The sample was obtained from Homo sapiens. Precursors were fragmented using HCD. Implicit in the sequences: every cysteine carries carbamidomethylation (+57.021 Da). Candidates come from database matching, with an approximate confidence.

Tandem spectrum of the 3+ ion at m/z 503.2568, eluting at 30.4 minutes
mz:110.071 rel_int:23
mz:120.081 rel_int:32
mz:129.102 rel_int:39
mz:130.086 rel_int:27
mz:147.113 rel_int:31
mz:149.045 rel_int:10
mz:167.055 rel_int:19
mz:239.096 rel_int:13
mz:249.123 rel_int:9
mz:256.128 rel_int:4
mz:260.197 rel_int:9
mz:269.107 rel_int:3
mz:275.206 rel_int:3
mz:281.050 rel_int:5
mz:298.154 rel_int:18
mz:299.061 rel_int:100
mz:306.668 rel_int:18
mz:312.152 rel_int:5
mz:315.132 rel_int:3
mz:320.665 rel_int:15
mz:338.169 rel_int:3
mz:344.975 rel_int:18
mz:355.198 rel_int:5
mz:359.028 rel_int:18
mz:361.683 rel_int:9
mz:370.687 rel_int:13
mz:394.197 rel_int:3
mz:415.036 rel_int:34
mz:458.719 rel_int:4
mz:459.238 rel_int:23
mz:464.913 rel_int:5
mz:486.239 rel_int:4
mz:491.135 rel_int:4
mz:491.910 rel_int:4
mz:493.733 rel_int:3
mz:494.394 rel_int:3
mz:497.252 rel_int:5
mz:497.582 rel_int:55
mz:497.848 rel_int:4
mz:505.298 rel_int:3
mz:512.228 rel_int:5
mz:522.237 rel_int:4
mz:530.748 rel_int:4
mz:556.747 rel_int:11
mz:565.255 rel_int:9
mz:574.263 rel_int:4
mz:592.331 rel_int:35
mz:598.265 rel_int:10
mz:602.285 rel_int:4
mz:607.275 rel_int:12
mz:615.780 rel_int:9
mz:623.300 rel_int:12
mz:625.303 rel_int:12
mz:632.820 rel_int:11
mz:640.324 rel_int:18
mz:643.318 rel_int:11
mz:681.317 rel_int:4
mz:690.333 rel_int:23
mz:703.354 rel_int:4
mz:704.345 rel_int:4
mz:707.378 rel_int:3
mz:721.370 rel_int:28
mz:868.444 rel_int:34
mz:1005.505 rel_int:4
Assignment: KDKMHFESGSTLK
Chance of being right: 99%
Mods: none
Theoretical neutral mass: 1506.7501 Da
Precursor error: -1.0 ppm
Share of listed intensity explained: 53%
Protein: Ubiquitin carboxyl-terminal hydrolase isozyme L3 (UCHL3, P15374)
Residues: 108-120
Neutral mass: 1506.749 Da
Order taken from the database: K3-M4
Peaks accounted for:
147.113: y1
260.197: y2
505.298: y5
592.331: y6
721.370: y7
868.444: y8
1005.505: y9
632.820: y11++
690.333: y12++
640.324: b5
320.665: b5++
394.197: b6++
458.719: b7++
530.748: b9++
574.263: b10++
129.102: y1-H2O
130.086: y1-NH3
703.354: y7-H2O
704.345: y7-NH3
355.198: b3-NH3
486.239: b4-NH3
623.300: b5-NH3
312.152: b5-NH3++
522.237: b9-NH3++
565.255: b10-H2O++
615.780: b11-H2O++
497.252: parent-H2O+++
497.582: parent-NH3+++
269.107: MH internal
512.228: DKMH internal
110.071: imm(H)
120.081: imm(F)